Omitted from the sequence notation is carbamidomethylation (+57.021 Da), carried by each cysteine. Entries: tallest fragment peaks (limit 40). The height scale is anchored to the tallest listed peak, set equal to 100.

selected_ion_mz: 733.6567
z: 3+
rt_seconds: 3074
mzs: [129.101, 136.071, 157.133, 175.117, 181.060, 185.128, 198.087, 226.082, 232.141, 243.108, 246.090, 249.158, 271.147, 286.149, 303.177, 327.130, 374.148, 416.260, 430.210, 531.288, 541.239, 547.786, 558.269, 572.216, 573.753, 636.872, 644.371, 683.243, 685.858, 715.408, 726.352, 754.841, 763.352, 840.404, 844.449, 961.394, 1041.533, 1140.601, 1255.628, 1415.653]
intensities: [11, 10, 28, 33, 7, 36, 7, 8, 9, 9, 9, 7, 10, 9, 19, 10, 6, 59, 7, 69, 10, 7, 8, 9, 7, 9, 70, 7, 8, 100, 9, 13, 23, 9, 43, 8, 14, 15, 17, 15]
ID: LAMNQQCDVS[+79.9663]QEALDIQR - 0.99
Calculated mass: 2197.9497 Da
Precursor error: -0.7 ppm
Protein match: Nuclear RNA export factor 3 (NXF3, Q9H4D5)
Residues: 208-225
Observed mass: 2197.948 Da
Stretches of unproven order: L1-A2, M3-N4, Q6-Q11
Fragment matches: a2+ = 157.133; y1+ = 175.117; b2+ = 185.128; int(NQ) = 243.108; int(MN) = 246.090; y2-NH3+ = 286.149; y2+ = 303.177; int(MNQ) = 374.148; y3+ = 416.260; b4+ = 430.210; y4+ = 531.288; b5-NH3+ = 541.239; b5+ = 558.269; y5+ = 644.371; y6+ = 715.408; y7+ = 844.449; y9-H3PO4+ = 1041.533; y10-H3PO4+ = 1140.601; y11-H3PO4+ = 1255.628; y12-H3PO4+ = 1415.653

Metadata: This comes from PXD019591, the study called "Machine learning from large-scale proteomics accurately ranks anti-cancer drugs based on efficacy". The sample material stems from Homo sapiens. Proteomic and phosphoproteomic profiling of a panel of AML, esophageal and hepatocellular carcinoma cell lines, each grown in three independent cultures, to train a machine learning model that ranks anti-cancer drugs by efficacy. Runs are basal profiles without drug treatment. Conditions of this sample: material: cancer cell line. The protein sample was treated with trypsin for digestion. Instrument = Q Exactive Plus.